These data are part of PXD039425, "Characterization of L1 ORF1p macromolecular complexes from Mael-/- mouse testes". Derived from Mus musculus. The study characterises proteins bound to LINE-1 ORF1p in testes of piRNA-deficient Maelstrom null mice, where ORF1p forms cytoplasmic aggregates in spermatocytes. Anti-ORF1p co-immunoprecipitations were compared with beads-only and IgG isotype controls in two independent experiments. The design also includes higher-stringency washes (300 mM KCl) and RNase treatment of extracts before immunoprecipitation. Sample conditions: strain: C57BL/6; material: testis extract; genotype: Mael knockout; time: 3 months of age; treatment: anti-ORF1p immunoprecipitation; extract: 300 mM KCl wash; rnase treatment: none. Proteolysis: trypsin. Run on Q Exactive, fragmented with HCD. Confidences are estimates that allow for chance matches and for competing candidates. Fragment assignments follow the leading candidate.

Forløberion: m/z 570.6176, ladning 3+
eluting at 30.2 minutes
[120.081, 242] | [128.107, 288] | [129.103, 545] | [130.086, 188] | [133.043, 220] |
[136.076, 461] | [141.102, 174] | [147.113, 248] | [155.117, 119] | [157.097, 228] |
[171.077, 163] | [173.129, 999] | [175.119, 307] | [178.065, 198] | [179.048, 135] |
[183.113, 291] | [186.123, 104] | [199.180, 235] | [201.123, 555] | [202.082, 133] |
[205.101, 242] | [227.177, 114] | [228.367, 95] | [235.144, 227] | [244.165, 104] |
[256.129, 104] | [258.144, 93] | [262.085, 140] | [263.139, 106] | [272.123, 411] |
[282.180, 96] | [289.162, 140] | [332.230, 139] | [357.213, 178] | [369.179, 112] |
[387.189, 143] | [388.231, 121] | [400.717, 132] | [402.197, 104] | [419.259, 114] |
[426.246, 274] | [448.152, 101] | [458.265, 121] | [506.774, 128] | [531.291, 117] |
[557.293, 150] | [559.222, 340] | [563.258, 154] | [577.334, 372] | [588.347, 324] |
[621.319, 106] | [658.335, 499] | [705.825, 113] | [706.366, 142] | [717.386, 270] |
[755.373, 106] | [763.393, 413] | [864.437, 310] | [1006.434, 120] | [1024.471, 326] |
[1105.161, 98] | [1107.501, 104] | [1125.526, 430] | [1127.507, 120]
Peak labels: 147.113: y1; 332.230: y2; 419.259: y3; 577.334: y5; 706.366: y6; 763.393: y7; 864.437: y8; 1024.471: y9; 1125.526: y10; 563.258: y10 2+; 705.825: y13 2+; 755.373: y14 2+; 201.123: b2; 357.213: b4; 129.103: y1-H2O; 130.086: y1-NH3; 1107.501: y10-H2O; 183.113: b2-H2O; 282.180: b3-H2O; 173.129: a2; 258.144: int TVG; 272.123: int VGD; 387.189: int GDIT; 448.152: int C(+57.02)TGE; 133.043: imm(C(cam))
Candidate peptides:
1. VTVGDITC(+57.02)TGEGTSK(+57.02)K - 0.90
Modifications: carbamidomethylation on C8 and carbamidomethylation on K15 | Theoretical neutral mass: 1708.8302 Da | Precursor error: +0.5 ppm | Bonds covered: 12 of 15 | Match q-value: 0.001 | Measured neutral mass: 1708.831 Da